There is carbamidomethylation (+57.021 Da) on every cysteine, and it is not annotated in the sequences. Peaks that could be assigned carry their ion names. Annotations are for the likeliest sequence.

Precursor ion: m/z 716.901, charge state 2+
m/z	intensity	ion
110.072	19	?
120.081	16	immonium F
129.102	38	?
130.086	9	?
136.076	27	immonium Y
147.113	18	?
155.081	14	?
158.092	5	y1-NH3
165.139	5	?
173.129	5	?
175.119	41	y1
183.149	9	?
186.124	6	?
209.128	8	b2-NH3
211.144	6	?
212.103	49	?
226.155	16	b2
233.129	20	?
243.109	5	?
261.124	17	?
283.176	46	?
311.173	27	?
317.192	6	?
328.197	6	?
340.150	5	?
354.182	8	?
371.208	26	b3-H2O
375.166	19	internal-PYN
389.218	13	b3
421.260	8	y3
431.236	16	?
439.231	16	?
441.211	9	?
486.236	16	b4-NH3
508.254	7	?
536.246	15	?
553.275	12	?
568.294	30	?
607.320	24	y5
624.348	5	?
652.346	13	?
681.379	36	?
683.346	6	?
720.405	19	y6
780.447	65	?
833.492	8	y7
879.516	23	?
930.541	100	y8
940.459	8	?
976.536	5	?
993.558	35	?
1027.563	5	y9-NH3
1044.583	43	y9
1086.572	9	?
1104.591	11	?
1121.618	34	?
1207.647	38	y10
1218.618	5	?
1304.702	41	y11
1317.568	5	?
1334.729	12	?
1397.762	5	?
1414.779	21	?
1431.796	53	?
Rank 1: KPYNPILGEVFR
Posterior probability: 0.99
Mods: none | Calculated mass: 1431.7874 Da | Share of listed intensity explained: 38% | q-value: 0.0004 | Neutral mass: 1431.787 Da | Order taken from the database: G8-E9, V10-F11

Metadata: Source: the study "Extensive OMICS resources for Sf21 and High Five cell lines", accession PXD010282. The study's record names Spodoptera frugiperda and Trichoplusia ni. Sample conditions: strain: Sf21; material: cells; extract: tryptic peptides, high pH reversed-phase prefractionated; method: MaxQuant Andromeda peak list, HCD FTMS. The digestion used trypsin. These are deconvoluted peaks, so an ion of higher charge, the precursor included, can appear at its 1+ m/z.